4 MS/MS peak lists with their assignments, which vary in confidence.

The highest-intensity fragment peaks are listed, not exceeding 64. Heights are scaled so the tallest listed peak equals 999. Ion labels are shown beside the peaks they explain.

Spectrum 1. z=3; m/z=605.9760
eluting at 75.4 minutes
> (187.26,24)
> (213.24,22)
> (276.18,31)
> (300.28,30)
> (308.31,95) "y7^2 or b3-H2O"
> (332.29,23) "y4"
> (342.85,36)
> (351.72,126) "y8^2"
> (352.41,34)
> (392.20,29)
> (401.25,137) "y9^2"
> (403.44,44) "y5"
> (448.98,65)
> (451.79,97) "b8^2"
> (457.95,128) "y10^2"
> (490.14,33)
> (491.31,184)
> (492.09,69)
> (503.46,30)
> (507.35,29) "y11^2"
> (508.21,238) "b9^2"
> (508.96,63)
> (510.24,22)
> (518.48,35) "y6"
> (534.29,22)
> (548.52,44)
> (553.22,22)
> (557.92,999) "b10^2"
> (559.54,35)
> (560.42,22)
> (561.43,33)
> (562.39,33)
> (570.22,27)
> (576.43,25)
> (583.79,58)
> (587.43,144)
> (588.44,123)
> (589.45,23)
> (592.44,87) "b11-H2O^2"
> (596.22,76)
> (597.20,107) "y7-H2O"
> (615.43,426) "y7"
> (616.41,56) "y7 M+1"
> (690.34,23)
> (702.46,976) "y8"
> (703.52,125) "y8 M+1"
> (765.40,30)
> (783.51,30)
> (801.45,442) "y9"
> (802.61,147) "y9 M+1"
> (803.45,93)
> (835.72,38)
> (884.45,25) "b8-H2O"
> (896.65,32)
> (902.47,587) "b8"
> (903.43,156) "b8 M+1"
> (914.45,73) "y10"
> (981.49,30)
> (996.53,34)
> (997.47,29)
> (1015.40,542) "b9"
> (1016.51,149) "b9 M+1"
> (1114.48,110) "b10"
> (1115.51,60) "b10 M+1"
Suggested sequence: IPDYQDAVIVSPDAGGAK (0.90)
Mods: none
Error: +0.6 ppm
Intensity explained: 78%
Source protein: Ribose-phosphate pyrophosphokinase 5 (PRS5, Q12265)
Residues: 273-290

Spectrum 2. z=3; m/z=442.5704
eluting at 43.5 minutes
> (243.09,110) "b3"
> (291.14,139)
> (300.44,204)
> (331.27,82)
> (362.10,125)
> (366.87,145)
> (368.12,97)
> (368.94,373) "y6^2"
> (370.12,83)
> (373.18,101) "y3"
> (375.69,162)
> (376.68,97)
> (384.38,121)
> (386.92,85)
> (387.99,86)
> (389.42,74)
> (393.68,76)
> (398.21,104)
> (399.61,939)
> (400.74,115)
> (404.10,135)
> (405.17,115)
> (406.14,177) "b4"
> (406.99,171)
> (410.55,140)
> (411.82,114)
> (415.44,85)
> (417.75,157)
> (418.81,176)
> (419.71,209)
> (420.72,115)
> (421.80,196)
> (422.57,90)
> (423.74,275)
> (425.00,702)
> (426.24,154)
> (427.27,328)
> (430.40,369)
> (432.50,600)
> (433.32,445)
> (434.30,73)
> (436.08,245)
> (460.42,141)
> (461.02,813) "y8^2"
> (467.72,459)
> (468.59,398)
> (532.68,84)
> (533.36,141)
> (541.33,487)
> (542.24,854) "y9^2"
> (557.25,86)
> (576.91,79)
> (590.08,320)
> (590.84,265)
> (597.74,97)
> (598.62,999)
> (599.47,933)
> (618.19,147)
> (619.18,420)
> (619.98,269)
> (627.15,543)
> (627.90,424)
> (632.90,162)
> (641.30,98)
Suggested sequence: AGNYALHPEVVR (0.98)
Mods: none
Error: +0.4 ppm
Intensity explained: 15%
Source protein: NADPH dehydrogenase 3 (OYE3, P41816)
Residues: 324-335

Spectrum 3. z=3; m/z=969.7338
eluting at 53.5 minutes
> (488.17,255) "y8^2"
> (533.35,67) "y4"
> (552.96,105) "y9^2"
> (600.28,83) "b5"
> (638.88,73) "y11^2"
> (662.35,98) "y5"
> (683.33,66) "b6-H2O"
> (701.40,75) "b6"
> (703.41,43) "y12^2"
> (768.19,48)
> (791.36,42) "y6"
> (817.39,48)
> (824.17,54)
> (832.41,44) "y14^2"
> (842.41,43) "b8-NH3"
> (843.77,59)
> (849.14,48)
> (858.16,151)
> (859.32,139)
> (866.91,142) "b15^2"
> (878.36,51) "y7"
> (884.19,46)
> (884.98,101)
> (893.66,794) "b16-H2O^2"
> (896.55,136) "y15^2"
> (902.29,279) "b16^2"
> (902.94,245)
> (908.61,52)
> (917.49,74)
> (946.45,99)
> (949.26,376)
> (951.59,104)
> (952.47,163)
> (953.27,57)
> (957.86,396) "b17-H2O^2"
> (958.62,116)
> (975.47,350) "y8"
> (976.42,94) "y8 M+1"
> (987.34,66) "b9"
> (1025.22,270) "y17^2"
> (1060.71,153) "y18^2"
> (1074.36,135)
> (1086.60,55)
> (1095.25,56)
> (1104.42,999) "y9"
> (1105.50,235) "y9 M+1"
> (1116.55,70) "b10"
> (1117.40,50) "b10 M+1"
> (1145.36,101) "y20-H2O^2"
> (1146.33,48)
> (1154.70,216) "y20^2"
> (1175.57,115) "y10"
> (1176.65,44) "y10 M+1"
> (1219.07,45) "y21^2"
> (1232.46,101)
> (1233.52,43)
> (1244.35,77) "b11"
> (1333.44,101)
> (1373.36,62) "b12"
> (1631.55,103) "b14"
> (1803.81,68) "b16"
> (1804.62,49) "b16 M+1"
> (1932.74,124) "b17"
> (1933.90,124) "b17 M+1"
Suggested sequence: VNEQETSAQEQEEETAEPSEENEDR (0.99)
Mods: none
Error: -0.5 ppm
Intensity explained: 71%
Source protein: RNA polymerase II degradation factor 1 (DEF1, P35732)
Residues: 289-313

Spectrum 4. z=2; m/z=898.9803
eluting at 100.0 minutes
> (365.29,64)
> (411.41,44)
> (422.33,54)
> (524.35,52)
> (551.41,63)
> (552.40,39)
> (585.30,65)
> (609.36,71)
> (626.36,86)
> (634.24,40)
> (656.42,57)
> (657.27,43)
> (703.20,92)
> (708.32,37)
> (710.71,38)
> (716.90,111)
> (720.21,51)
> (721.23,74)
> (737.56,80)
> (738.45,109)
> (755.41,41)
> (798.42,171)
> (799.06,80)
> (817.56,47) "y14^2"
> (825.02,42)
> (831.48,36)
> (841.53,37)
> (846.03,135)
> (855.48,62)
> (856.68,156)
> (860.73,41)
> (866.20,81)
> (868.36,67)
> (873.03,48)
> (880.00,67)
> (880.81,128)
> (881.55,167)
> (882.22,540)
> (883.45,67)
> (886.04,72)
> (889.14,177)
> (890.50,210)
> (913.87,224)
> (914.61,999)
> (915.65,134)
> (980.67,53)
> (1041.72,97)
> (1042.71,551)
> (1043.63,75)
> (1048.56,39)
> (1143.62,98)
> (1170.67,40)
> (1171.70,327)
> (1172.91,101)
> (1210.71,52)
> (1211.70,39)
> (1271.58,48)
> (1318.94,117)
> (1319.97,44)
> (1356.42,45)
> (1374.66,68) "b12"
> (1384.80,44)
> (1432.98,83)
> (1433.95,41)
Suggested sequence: YLIAVKSNNLEEFTR (0.40)

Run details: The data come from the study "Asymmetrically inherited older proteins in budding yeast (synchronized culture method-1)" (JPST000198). Organism: Saccharomyces cerevisiae. Proteins were cut into peptides with trypsin. Instrument: LTQ Orbitrap. Expect fragment mass errors of up to 0.5 m/z.